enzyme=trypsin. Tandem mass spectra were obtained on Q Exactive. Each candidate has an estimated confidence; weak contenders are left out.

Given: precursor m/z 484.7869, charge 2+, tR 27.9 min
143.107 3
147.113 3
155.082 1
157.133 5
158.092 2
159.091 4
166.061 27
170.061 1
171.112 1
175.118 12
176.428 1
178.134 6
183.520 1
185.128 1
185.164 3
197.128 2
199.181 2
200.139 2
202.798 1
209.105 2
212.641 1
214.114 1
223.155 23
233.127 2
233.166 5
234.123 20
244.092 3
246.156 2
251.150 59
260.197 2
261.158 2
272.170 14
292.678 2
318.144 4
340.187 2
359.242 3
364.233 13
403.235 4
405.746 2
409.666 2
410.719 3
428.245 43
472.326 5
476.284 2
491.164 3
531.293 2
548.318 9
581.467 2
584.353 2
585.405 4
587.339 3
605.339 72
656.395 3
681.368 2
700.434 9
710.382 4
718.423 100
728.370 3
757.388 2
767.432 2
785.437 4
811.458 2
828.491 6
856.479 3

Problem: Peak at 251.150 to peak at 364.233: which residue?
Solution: For a gap of 113.083, the match is leucine or isoleucine (L/I), with residue mass 113.084.

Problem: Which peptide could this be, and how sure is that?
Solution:
#1 IHIGPYLR | almost certain, 99%

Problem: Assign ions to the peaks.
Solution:
175.118,y1
548.318,y4
605.339,y5
718.423,y6
428.245,y7^2
251.150,b2
364.233,b3
681.368,b6
158.092,y1-NH3
531.293,y4-NH3
223.155,a2
155.082,int(GP)
171.112,int(IG)
318.144,int(GPY)

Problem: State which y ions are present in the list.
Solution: y1, y4, y5, y6 and y7.

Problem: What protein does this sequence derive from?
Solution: Protein RRP6-like 2 (RRP6L2, A9LLI7), residues 319 to 326 (shared; other genes: 3).

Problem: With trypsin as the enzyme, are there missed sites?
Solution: No.